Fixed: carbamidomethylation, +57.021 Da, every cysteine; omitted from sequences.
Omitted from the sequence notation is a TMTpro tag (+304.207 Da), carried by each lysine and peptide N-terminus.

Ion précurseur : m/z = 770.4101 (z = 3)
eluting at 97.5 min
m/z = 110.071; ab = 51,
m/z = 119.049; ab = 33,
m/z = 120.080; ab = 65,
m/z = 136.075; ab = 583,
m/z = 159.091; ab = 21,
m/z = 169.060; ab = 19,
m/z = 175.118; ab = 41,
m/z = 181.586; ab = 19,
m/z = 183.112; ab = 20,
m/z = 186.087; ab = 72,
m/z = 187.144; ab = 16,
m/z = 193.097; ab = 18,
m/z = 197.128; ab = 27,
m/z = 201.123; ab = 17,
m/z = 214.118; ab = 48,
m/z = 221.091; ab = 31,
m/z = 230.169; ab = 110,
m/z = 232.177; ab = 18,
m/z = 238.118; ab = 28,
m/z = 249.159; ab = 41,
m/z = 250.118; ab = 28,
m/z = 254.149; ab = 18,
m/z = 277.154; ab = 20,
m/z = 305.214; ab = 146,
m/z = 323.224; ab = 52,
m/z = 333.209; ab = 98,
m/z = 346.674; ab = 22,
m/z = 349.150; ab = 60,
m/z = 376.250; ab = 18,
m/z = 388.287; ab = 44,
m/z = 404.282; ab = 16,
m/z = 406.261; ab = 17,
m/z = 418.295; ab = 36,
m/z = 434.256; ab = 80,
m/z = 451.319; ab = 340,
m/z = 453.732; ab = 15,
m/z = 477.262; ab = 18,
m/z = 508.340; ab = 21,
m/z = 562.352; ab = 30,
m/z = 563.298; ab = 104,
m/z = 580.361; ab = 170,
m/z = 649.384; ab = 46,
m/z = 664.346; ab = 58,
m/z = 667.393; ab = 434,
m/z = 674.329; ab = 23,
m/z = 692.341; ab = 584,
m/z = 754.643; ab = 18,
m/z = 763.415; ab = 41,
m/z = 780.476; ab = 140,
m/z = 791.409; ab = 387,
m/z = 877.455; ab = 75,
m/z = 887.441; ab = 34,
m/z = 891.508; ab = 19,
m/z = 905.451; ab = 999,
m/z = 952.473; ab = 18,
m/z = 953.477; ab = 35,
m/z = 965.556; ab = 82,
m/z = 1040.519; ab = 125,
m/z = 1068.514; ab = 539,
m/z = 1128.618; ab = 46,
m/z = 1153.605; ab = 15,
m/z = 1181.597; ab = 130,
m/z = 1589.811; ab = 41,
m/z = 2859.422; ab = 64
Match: EEEVNYLYGQLSEK (prob. 99%)
Mods: only the fixed ones
Molecular formula: C91[13C]14H163N19[15N]4O34
Calculated mass: 2308.2084 Da
Matched intensity: 85%
From protein: Golgb1 protein (Golgb1, B2RWW2)
Location: 1394-1407
Taxon: Mus musculus
Measured neutral mass: 2308.208 Da
Stretches of unproven order: G9-Q10
What each peak is:
m/z 136.075: immonium Y
m/z 183.112: internal LS-H2O
m/z 186.087: internal GQ
m/z 193.097: internal YG-CO
m/z 201.123: internal LS
m/z 214.118: internal VN
m/z 221.091: internal YG
m/z 249.159: internal YL-CO
m/z 277.154: internal YL
m/z 305.214: intact tag
m/z 349.150: internal YGQ
m/z 406.261: a1
m/z 434.256: b1
m/z 451.319: y1
m/z 562.352: y2-H2O
m/z 563.298: b2
m/z 580.361: y2
m/z 649.384: y3-H2O
m/z 664.346: a3
m/z 667.393: y3
m/z 674.329: b3-H2O
m/z 692.341: b3
m/z 763.415: a4
m/z 780.476: y4
m/z 791.409: b4
m/z 877.455: a5
m/z 887.441: b5-H2O
m/z 891.508: y5-NH3
m/z 905.451: b5
m/z 965.556: y6
m/z 1040.519: a6
m/z 1068.514: b6
m/z 1128.618: y7
m/z 1153.605: a7
m/z 1181.597: b7

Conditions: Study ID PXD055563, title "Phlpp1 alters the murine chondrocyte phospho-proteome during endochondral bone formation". Sample organism: Mus musculus. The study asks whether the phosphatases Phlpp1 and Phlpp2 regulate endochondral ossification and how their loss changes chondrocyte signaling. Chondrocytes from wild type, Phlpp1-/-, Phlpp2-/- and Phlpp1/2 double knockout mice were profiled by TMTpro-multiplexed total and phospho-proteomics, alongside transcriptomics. Conditions of this sample: material: chondrocytes; extract: total protein (unenriched); fraction: 09. The sample was digested using trypsin. Acquired on Orbitrap Fusion Lumos.